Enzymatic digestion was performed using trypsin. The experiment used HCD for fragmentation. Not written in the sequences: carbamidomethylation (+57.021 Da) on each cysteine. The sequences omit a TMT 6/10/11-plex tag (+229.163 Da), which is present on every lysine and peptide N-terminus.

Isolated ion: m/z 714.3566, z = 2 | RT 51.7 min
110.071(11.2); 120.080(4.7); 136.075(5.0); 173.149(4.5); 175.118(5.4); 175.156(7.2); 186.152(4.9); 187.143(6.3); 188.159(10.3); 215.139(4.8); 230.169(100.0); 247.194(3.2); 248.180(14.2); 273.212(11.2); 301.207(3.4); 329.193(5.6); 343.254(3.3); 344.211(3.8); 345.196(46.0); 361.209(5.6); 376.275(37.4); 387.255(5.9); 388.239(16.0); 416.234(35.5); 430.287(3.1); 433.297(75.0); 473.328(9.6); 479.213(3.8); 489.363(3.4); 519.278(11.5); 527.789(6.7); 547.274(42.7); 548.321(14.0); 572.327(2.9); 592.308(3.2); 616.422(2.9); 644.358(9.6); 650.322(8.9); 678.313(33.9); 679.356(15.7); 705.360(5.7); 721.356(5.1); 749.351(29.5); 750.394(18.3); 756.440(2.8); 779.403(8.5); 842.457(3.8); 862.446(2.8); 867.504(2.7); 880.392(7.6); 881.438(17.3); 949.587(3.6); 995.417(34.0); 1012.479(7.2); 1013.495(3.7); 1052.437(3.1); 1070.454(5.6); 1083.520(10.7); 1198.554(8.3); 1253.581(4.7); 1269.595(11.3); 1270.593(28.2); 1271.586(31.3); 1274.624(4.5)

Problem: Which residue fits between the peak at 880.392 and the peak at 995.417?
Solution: That is a gap of 115.025, so it matches asparagine (N) with deamidation (residue mass 115.027).

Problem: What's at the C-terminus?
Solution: It is lysine (K).

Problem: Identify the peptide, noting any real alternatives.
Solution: DAMMAMN[Deamidated]GK, probability 99%

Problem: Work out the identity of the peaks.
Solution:
376.275  y1
433.297  y2
548.321  y3
679.356  y4
750.394  y5
881.438  y6
1012.479  y7
1083.520  y8
345.196  b1
416.234  b2
547.274  b3
678.313  b4
749.351  b5
880.392  b6
995.417  b7
1052.437  b8
388.239  a2
519.278  a3
650.322  a4
721.356  a5
230.169  intact tag

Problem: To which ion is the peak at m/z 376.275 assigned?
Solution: The m/z 376.275 peak is y1, meaning the last residue (K), charge 1+.

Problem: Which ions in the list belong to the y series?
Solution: y1, y2, y3, y4, y5, y6, y7 and y8.

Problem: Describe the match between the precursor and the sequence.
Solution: Taking 714.3585 as the calculated m/z, the error equals -2.6 ppm.